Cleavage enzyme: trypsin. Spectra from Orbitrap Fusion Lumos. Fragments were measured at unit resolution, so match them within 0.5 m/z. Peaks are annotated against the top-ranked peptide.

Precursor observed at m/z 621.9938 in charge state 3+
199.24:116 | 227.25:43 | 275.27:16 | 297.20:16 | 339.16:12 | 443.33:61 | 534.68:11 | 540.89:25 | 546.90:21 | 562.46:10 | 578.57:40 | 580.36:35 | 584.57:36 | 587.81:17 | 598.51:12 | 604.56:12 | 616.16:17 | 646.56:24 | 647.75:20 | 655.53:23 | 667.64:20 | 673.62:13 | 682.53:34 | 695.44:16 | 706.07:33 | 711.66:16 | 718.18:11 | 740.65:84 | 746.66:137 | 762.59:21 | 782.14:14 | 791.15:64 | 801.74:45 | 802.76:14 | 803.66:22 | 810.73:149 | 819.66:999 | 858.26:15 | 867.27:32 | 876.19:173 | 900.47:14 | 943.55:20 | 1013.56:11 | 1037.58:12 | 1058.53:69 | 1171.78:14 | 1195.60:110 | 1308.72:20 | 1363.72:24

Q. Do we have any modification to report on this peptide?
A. No, there is none to report.

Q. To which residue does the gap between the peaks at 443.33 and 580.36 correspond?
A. The gap comes to 137.03. The residue that fits is histidine (H), residue mass 137.06.

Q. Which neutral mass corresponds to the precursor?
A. Neutral mass = 3 × (m/z − 1.00728) = 1862.960 Da.

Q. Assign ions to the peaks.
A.
199.24	a2
227.25	b2
443.33	y4
546.90	y15^3+
580.36	y5
584.57	y16^3+
740.65	y13^2+
791.15	y14^2+
810.73	y15-H2O^2+ or y7
819.66	y15^2+
876.19	y16^2+

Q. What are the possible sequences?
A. LLGTGQSQLRDDHPAKQ
Estimated confidence: near certain

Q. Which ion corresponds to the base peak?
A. Peak m/z 819.66 -> y15^2+: the last 15 residues (GTGQSQLRDDHPAKQ), charge 2+.

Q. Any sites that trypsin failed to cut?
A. The number of missed sites is 2: after R10 and K16.